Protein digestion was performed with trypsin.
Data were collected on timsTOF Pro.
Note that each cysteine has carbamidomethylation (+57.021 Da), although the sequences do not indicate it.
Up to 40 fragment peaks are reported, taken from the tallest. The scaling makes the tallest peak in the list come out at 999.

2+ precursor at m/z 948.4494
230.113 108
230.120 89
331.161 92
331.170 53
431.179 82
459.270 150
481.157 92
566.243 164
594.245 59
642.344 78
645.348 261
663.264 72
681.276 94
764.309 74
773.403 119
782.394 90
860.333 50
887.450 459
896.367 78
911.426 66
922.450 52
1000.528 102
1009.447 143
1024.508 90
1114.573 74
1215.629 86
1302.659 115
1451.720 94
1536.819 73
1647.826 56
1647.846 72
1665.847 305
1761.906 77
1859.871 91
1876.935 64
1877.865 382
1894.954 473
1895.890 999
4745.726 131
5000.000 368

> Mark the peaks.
{"parent": 1895.890, "y7": 887.450, "y5": 645.348, "a5": 566.243, "y4": 459.270, "b9": 1009.447, "y6": 773.403, "y11": 1302.659, "y8": 1000.528, "b6": 681.276, "int. SDDY": 481.157, "y10": 1215.629, "b4": 431.179, "b8": 896.367, "y9": 1114.573, "b7-H2O": 764.309, "b6-H2O": 663.264, "b5": 594.245}

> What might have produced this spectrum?
ISDDYSTNINQWNIGR
ID confidence: 99%

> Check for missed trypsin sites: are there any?
There are none.